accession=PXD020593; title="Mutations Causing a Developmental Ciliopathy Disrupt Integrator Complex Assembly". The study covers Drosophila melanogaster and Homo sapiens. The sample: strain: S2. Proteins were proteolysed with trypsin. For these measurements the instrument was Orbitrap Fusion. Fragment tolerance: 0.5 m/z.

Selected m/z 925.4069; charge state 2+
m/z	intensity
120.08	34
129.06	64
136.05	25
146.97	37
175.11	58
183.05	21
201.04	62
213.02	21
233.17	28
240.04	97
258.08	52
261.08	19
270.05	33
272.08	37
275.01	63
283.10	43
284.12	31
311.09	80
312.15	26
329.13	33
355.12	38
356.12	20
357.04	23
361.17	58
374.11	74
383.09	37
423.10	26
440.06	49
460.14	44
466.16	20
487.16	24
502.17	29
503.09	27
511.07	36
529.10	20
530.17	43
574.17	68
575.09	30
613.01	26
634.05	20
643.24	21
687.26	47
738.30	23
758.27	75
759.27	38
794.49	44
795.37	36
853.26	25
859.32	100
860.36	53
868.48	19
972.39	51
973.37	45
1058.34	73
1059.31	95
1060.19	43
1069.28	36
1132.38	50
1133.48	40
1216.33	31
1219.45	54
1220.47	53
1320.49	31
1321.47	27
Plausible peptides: {"NC(+57.02)VIFFTDDYEAAER": "99%"}
PTMs: carbamidomethylation on C2; Elemental formula: C81H116N20O28S; Mass error: +0.2 ppm; Explained intensity: 19%; Bonds covered: 9 of 14; Protein's organism: Drosophila melanogaster; Neutral mass: 1848.799 Da; Residues the ladder does not order: T7-D8, Y10-E14
Peaks accounted for: 120.08 -> immonium F; 136.05 -> immonium Y; 175.11 -> y1; 258.08 -> b2-NH3; 275.01 -> b2; 357.04 -> b3-NH3; 374.11 -> b3; 487.16 -> b4; 634.05 -> b5; 738.30 -> y6; 853.26 -> y7; 868.48 -> y14++; 1069.28 -> y9; 1216.33 -> y10